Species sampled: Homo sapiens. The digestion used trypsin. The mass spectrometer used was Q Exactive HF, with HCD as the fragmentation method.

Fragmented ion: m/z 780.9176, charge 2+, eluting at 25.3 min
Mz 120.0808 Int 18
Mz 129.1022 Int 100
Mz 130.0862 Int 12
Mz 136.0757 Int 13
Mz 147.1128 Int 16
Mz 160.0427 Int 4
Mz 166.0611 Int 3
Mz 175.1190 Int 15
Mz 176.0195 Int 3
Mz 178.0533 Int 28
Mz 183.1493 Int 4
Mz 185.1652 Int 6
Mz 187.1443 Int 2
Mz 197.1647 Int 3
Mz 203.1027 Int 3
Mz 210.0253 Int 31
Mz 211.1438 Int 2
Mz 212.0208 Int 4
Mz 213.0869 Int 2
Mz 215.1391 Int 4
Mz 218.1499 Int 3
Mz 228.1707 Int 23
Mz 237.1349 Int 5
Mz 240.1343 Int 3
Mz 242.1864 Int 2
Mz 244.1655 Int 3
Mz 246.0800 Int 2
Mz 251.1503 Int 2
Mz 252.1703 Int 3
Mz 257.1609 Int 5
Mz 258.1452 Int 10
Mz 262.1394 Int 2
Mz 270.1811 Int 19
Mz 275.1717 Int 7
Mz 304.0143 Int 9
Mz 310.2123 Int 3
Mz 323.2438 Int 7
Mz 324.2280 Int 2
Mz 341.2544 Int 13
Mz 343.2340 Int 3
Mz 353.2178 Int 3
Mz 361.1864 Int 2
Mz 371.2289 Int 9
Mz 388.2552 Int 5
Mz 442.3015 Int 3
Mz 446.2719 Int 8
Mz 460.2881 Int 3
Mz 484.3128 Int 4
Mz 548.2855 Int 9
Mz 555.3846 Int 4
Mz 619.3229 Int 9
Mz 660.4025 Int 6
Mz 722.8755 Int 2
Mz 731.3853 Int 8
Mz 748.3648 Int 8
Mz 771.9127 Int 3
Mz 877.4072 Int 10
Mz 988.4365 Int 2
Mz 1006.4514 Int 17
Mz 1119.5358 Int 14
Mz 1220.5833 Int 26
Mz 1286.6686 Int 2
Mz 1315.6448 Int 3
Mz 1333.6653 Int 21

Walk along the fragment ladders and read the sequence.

The precursor at m/z 780.9176, charge 2+, has a neutral mass of 1559.821 Da.

y ladder, read from the C-terminal end, beginning with water plus a proton (19.018):
y1 147.1128: +128.0950 = K
y2 275.1717: +128.0589 = Q
y3 388.2552: +113.0835 = L/I
y4 548.2855: +160.0303 = C(+57.02)
y5 619.3229: +71.0374 = A
y6 748.3648: +129.0419 = E
y7 877.4072: +129.0424 = E
y8 1006.4514: +129.0442 = E
y9 1119.5358: +113.0844 = L/I
y10 1220.5833: +101.0475 = T
y11 1333.6653: +113.0820 = L/I
From the final y ion to the whole peptide (MH+): 227.16 = a gap (could be K + V, in either order)

b series | from N-terminus | start H+ (1.007):
b2 228.1707: +227.1634 = a gap (could be K + V, in either order)
b3 341.2544: +113.0837 = L/I
b4 442.3015: +101.0471 = T
b5 555.3846: +113.0831 = L/I
b ion 1286.6686: +731.2840 = a gap of unknown composition
Beyond the last b ion, up to the whole peptide (MH+, less water): 256.15 = a gap (could be K + Q, in either order)

These singly charged ions give only part of the sequence: <gap 227.1634>LTLEEEAC[Carbamidomethyl]LQK. Mass does not tell L from I, so L stands for either.

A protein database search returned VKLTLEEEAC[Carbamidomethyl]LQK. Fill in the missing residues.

227.1634 Da is VK, whose residues add up to 227.163.
The whole peptide comes to 1559.823 Da, against 1559.821 measured.

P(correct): 99%
Peaks accounted for: 147.11 -> y1 | 275.17 -> y2 | 388.26 -> y3 | 548.29 -> y4 | 619.32 -> y5 | 748.36 -> y6 | 877.41 -> y7 | 1006.45 -> y8 | 1119.54 -> y9 | 1220.58 -> y10 | 1333.67 -> y11 | 731.39 -> y12++ | 228.17 -> b2 | 341.25 -> b3 | 442.30 -> b4 | 555.38 -> b5 | 1286.67 -> b11 | 129.10 -> y1-H2O | 130.09 -> y1-NH3 | 257.16 -> y2-H2O | 258.15 -> y2-NH3 | 371.23 -> y3-NH3 | 988.44 -> y8-H2O | 1315.64 -> y11-H2O | 722.88 -> y12-NH3++ | 211.14 -> b2-NH3 | 323.24 -> b3-H2O | 324.23 -> b3-NH3 | 771.91 -> parent-H2O++ | 187.14 -> int. LT-CO | 215.14 -> int. LT | 242.19 -> int. KL | 343.23 -> int. KLT